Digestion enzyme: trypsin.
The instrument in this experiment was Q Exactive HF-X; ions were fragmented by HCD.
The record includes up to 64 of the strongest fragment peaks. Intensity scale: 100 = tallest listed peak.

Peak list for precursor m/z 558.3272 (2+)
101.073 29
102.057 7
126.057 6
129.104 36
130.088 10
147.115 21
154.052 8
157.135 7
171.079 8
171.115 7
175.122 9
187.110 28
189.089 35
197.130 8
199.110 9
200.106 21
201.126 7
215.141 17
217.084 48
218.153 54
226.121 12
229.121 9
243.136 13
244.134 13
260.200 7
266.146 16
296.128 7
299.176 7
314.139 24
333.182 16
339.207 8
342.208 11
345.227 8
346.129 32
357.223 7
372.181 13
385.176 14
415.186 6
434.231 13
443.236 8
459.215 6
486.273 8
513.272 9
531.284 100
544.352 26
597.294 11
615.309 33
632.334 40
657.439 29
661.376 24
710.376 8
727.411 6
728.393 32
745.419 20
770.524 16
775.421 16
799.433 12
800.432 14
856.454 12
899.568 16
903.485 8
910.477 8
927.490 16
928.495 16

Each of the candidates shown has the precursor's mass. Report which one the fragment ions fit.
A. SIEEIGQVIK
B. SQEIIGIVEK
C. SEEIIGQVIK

Candidate C, SEEIIGQVIK.

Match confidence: near certain, 99%
Matched peaks: b2 at 217.08, y1-H2O at 129.10, a2 at 189.09, b3 at 346.13, Q immonium at 101.07, y6 at 657.44, y5 at 544.35, y1 at 147.12, y7 at 770.52, y8 at 899.57, int EEI at 372.18, b8 at 856.45, y1-NH3 at 130.09, E immonium at 102.06, y2 at 260.20, int IGQ at 299.18, b4 at 459.22
Probably co-isolated: DKLEEIAQLTPTDAK (3+, m/z 557.97): y2 at 218.15, b2 at 244.13, y3 at 333.18, y4 at 434.23, y5 at 531.28, b5 at 615.31, y6 at 632.33, b6 at 728.39, y7 at 745.42, b7 at 799.43, b8 at 927.49